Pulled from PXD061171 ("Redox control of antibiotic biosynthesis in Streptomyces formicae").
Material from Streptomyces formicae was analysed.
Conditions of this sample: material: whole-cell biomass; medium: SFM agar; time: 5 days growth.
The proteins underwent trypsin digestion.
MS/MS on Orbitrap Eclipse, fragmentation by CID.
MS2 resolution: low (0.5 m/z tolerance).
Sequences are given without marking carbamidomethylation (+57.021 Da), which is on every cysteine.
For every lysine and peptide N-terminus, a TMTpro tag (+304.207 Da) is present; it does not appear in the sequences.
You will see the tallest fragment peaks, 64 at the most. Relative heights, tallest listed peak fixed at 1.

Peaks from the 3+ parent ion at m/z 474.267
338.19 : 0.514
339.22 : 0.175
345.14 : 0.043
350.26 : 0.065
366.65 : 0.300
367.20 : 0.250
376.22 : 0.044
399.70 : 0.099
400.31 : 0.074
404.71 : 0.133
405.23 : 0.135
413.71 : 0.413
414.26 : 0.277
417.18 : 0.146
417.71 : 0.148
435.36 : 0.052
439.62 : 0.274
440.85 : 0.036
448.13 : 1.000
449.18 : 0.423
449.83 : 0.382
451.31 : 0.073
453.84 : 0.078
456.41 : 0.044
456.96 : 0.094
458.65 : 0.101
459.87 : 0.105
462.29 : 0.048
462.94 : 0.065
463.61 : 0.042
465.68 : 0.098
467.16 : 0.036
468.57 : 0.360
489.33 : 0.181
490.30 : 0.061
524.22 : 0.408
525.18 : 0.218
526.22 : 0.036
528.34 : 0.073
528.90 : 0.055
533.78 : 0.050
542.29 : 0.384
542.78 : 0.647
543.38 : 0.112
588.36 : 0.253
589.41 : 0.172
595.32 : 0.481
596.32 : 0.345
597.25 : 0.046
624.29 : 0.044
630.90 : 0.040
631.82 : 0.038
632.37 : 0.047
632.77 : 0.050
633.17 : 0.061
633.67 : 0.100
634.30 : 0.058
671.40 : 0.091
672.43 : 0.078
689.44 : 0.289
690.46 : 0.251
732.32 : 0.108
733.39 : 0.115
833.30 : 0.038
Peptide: AIVTHAGEYR
Reliability: 99%
Modified residues: only the fixed ones
Monoisotopic mass: 1419.7795 Da
Intensity explained: 41%
Backbone bonds with an ion: 8 of 9
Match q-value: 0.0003
Organism: Streptomyces formicae
Observed mass: 1419.779 Da
Explained peaks: 338.19 y2+ | 366.65 y6++ | 376.22 b1+ | 404.71 b5-H2O++ | 413.71 b5++ | 417.18 y7++ | 467.16 y3+ | 468.57 precursor-H2O+++ | 489.33 b2+ | 490.30 b2+ M+1 | 524.22 y4+ | 542.78 b8++ | 588.36 b3+ | 595.32 y5+ | 671.40 b4-H2O+ | 689.44 b4+ | 732.32 y6+ | 833.30 y7+